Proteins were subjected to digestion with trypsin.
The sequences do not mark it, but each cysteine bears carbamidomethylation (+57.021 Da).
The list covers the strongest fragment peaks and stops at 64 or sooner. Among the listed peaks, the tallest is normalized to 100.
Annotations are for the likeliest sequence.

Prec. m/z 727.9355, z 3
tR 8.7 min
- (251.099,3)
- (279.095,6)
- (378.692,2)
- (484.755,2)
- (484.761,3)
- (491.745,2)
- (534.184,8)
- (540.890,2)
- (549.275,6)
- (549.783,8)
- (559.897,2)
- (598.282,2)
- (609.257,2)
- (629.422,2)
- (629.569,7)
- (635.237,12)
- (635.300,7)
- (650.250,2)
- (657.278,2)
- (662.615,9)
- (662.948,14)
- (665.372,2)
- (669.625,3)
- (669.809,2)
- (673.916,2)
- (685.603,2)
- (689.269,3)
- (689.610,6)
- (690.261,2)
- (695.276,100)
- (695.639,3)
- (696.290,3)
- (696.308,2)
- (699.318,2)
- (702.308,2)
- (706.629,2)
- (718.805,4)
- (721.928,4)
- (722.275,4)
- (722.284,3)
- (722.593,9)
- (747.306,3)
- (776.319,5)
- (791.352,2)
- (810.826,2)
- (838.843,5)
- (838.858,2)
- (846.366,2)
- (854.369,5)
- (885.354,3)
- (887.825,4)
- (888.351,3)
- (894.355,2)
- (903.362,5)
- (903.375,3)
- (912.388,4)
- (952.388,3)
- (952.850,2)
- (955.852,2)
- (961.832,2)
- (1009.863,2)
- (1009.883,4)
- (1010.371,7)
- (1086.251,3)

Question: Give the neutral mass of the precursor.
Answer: Multiplying (m/z − 1.00728) by 3 gives a neutral mass of 2180.785 Da.

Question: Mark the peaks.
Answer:
| m/z | ion |
|---|---|
| 251.099 | a2 |
| 279.095 | b2 |
| 484.755 | y8^2 |
| 534.184 | b5-H3PO4 |
| 549.275 | y9^2 |
| 598.282 | y10-NH3^2 |
| 635.237 | y17^3 |
| 635.300 | y11^2 |
| 669.809 | y12-H3PO4^2 |
| 695.276 | parent-H3PO4^3 |
| 718.805 | y12^2 |
| 721.928 | parent-H2O^3 |
| 747.306 | y13^2 |
| 838.843 | y16-H3PO4^2 |
| 887.825 | y16^2 |
| 903.362 | y17-H3PO4^2 |
| 1009.863 | y18^2 |

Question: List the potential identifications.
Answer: YDEGS[Phospho]GGS[Phospho]GDEGRDEAHKR
How sure: high